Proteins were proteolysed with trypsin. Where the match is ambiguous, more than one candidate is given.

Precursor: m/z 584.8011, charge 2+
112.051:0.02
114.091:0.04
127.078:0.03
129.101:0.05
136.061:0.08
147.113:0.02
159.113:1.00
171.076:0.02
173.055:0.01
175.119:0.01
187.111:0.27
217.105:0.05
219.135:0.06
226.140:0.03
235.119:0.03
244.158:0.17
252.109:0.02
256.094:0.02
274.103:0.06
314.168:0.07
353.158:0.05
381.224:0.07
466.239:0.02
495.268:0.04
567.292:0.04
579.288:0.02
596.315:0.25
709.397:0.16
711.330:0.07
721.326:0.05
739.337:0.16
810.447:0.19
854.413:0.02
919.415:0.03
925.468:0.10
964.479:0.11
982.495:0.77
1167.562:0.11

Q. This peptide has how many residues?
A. Length: 11 residues.

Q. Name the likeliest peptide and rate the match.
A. SVGDTITNHPK
Match probability: 0.99

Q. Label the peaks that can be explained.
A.
ion	m/z
a2	159.113
y9	982.495
y5	596.315
y7	810.447
y6	709.397
y9-18	964.479
y8	925.468
y3	381.224
internal-GDT	274.103
y1-18	129.101
internal-TNH	353.158
y4	495.268
internal-HP	235.119
y5-17	579.288
y1	147.113
internal-ITNH	466.239
internal-NH	252.109
internal-GDT-18	256.094
internal-GD	173.055

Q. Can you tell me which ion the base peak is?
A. m/z 159.113 is assigned as a2, that is, the first 2 residues (SV), charge 1+, minus CO.

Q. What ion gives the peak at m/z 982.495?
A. m/z 982.495 represents y9, namely the last 9 residues (GDTITNHPK), charge 1+.

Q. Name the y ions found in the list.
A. y1, y3, y4, y5, y6, y7, y8 and y9.

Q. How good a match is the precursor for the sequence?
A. The m/z should be 584.8015 in theory, so the error is -0.6 ppm.